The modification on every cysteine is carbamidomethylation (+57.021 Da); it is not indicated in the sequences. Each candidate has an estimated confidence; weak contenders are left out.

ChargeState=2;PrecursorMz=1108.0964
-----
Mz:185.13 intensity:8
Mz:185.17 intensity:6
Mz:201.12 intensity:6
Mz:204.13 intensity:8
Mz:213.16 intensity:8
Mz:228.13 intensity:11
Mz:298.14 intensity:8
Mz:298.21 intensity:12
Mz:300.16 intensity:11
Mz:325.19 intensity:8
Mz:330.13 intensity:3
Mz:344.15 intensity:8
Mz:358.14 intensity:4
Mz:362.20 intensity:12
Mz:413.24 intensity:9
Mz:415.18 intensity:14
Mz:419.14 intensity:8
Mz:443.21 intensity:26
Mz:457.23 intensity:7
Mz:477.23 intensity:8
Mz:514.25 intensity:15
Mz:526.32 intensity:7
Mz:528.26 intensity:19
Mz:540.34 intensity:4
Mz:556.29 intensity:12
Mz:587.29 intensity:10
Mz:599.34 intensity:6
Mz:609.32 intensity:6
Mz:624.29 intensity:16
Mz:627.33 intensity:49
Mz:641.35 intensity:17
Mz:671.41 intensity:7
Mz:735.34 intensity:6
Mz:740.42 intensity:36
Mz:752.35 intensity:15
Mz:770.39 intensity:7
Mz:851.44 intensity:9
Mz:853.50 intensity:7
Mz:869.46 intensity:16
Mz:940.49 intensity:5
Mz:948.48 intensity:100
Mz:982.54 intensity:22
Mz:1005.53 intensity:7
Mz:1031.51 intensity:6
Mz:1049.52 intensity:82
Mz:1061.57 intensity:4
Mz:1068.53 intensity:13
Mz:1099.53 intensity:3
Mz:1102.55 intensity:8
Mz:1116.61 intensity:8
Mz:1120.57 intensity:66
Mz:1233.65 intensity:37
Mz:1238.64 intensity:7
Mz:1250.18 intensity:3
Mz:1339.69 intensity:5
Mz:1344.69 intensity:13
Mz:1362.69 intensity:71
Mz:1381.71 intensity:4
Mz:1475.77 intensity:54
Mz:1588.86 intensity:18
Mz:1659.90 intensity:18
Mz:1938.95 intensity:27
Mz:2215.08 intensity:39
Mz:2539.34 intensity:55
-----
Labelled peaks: 204.13 = y(2) +GK, 362.20 = y(4) +SA, 477.23 = y(5) +D, 624.29 = y(6) +F, 752.35 = y(7) +Q, 948.48 = y(9) +PV, 1049.52 = y(10) +T, 1120.57 = y(11) +A, 1233.65 = y(12) +L, 1362.69 = y(13) +E, 1475.77 = y(14) +I, 1588.86 = y(15) +L, 1659.90 = y(16) +A, 213.16 = b(2) +IV, 443.21 = b(4) +N[Deamidated]D, 556.29 = b(5) +I, 627.33 = b(6) +A, 740.42 = b(7) +L, 853.50 = b(8) +I, 982.54 = b(9) +E, 735.34 = y(7)-NH3, 1031.51 = y(10)-H2O, 1102.55 = y(11)-H2O, 1344.69 = y(13)-H2O, 609.32 = b(6)-H2O, 185.17 = a(2), 599.34 = a(6), 185.13 = IA internal, 228.13 = VQ internal, 298.21 = IAL internal, 300.16 = DIA internal, 325.19 = PVQ internal, 330.13 = VN[Deamidated]D internal, 344.15 = N[Deamidated]DI internal, 413.24 = DIAL internal, 587.29 = PVQFD internal
Candidate sequences:
1. IVN[Deamidated]DIALIELATPVQFDSAGK | 98%
Modifications: deamidation on N3; Chemical formula: C100H163N23O33; Theoretical neutral mass: 2214.1784 Da; Precursor mass error: -0.1 ppm; Matched intensity: 71%; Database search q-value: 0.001; Neutral mass: 2214.178 Da; Order taken from the database: I1-V2, N3-D4, P13-V14, S18-A19, G20-K21

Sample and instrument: Sample source (organism): Nematostella vectensis. Proteolysis was carried out with trypsin. The peptides were measured on Q Exactive. Fragment m/z values are singly charged equivalents where a charge could be assigned, and as recorded otherwise.